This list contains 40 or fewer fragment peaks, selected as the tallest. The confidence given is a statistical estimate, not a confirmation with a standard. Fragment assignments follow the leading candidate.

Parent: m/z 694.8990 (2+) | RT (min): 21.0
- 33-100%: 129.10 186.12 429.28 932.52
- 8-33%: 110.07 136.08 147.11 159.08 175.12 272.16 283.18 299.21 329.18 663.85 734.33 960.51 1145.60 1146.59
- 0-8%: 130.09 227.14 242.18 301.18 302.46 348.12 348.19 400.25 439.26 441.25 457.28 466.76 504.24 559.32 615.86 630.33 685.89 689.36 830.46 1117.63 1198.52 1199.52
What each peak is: y1 (147.11) | y4 (429.28) | y9 (932.52) | y9(2+) (466.76) | y11 (1117.63) | y11(2+) (559.32) | y12(2+) (615.86) | b2 (159.08) | b3 (272.16) | b4 (329.18) | b5 (457.28) | b10 (960.51) | y1-H2O (129.10) | y1-NH3 (130.09) | b5-H2O (439.26) | a4 (301.18) | parent-H2O(2+) (685.89) | int(GK) (186.12) | int(GKP) (283.18) | int(LGK) (299.21) | int(PGSYV) (504.24) | imm(Y) (136.08)
Top candidate: SALGKPGSYVPGKK
Confidence: high, 90%
Mods: none; Backbone bonds with an ion: 6 of 13; Source protein: Methyltransferase domain-containing protein (A0A7M7QCV2)

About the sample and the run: The sample analysed here came from Nasonia vitripennis. Peptides were generated by digestion with trypsin. What were the spectra measured on? Q Exactive HF.